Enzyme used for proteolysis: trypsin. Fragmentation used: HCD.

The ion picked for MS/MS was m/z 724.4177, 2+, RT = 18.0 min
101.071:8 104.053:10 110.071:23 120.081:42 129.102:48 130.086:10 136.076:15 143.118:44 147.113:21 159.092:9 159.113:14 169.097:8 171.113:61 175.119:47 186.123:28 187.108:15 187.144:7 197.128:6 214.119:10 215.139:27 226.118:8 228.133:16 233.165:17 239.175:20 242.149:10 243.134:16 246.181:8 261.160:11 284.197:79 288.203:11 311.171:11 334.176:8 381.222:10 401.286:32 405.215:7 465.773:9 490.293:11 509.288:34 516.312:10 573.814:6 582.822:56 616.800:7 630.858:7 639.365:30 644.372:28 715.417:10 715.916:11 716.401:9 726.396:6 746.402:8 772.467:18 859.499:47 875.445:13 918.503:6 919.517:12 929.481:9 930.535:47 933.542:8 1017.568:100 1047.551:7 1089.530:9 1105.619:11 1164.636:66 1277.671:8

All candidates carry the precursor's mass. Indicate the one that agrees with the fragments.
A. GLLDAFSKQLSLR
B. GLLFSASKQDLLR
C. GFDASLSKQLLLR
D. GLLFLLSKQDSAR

Option B. For the b and y ions, the match counts are 7 for A, 17 for B, 4 for C and 8 for D.

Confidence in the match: 99%
Fragment assignments: 175.119 is y1; 288.203 is y2; 401.286 is y3; 516.312 is y4; 644.372 is y5; 772.467 is y6; 859.499 is y7; 930.535 is y8; 465.773 is y8(2+); 1017.568 is y9; 509.288 is y9(2+); 1164.636 is y10; 582.822 is y10(2+); 639.365 is y11(2+); 171.113 is b2; 284.197 is b3; 1047.551 is b10; 573.814 is y10-H2O(2+); 143.118 is a2; 715.417 is p-H2O(2+); 233.165 is internal LF-CO; 261.160 is internal LF; 101.071 is Q immonium; 120.081 is F immonium; 715.916 is p-H2O(2+)+i